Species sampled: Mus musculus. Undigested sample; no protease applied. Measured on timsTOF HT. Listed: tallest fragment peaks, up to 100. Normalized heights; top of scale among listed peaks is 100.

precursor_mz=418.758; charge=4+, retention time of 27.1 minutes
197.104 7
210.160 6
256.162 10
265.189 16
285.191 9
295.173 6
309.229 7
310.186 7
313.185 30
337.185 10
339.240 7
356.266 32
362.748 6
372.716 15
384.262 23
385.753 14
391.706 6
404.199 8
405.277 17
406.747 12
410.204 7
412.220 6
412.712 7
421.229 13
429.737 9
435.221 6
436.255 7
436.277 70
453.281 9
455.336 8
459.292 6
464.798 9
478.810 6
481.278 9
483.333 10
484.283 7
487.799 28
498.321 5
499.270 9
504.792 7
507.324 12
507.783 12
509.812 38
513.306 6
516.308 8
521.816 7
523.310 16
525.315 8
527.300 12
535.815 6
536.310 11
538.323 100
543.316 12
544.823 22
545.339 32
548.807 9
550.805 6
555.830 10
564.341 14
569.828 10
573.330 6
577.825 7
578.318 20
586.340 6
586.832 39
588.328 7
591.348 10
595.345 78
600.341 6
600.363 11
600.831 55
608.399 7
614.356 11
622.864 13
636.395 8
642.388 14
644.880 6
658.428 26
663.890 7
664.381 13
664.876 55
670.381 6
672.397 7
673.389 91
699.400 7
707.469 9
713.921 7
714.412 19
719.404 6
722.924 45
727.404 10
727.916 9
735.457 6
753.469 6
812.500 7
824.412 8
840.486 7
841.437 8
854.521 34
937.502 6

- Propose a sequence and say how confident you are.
  VKVGVNGFGRIGRLVT - 99%

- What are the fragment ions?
  y5 = 545.34 | y6 = 658.43 | y8++ = 436.28 | y9++ = 509.81 | y10++ = 538.32 | y11++ = 595.35 | y12++ = 644.88 | y13++ = 673.39 | y14++ = 722.92 | b4 = 384.26 | b5 = 483.33 | b11++ = 564.34 | y8-NH3 = 854.52 | y11-H2O++ = 586.34 | y11-NH3++ = 586.83 | y13-H2O++ = 664.38 | y13-NH3++ = 664.88 | y14-H2O++ = 713.92 | y14-NH3++ = 714.41 | b2-H2O = 210.16 | b3-H2O = 309.23 | b9-NH3++ = 421.23 | b11-NH3++ = 555.83 | a4 = 356.27 | a5 = 455.34 | internal-KVG = 285.19